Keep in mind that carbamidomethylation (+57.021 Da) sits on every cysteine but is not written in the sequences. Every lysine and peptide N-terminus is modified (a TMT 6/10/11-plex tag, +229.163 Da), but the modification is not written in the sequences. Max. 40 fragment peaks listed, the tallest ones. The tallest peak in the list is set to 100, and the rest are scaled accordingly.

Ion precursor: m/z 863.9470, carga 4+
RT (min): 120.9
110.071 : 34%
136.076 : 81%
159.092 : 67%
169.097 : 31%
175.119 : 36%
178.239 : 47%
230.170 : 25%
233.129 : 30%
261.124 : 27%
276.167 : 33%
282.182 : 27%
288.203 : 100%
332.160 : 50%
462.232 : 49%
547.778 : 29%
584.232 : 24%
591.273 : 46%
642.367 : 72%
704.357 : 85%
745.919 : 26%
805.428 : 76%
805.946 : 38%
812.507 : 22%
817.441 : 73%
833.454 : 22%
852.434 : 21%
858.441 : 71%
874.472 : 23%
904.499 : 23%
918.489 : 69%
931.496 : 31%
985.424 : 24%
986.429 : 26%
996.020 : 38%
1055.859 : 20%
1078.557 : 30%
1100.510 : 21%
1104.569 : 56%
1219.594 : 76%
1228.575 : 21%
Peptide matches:
#1 DTPVYVSSPTWENHNGVFSAAGFKDIR (probable)
Modified residues: only the fixed ones
Cleavages seen: 10 of 26
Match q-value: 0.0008
Peak identities: 175.12: y1, 288.20: y2, 805.95: y13++, 874.47: y14++, 931.50: y15++, 996.02: y16++, 642.37: b4, 805.43: b5, 904.50: b6, 1078.56: b8, 1055.86: b25+++, 110.07: imm. H, 136.08: imm. Y, 159.09: imm. W, 230.17: tag ion

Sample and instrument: Biological source: Felis catus. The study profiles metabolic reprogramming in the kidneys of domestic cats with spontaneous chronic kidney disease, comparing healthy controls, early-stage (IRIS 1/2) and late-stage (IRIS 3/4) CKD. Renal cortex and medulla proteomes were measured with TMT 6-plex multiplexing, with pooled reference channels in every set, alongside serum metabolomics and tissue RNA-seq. The sample: material: kidney medulla. The digesting enzyme was trypsin. What were the spectra measured on? Orbitrap Fusion Lumos.